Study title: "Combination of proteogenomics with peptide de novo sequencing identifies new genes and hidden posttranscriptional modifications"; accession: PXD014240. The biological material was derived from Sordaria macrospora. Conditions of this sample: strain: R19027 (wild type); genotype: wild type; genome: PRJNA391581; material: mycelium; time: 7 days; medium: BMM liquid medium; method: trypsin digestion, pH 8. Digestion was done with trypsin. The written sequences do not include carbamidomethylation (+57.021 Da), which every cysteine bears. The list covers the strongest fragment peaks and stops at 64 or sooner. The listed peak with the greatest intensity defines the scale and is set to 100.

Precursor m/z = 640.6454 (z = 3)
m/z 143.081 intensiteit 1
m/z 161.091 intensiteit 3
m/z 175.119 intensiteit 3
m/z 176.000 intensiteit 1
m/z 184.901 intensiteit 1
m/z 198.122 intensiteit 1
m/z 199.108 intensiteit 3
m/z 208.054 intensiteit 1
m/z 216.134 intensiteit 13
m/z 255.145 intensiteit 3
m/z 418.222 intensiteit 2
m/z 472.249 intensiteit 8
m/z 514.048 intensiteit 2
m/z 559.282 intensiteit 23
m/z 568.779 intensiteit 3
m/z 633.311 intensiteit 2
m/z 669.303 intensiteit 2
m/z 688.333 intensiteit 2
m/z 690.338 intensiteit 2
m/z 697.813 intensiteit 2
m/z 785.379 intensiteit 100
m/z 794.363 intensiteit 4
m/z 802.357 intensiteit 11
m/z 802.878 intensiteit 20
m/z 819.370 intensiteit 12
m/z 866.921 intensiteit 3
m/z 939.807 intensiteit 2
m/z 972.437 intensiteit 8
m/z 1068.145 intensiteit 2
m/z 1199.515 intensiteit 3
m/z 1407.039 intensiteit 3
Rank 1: TSKPIGHNNGEPESPAER
ID confidence: 0.90
PTMs: none | Chemical formula: C79H126N26O30 | Monoisotopic mass: 1918.9133 Da | Error: +0.5 ppm | Cleavages seen: 7 of 17 | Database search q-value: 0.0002 | Residues the ladder does not order: T1-H7, N9-E11, P15-E17
Ion assignments:
161.09: a_2
175.12: y_1
198.12: SK-H2O internal
199.11: b_4-NH3++
216.13: SK internal
418.22: b_8++
472.25: y_4
559.28: y_5
633.31: PIGHNN internal
688.33: y_6
785.38: y_7
1199.52: y_11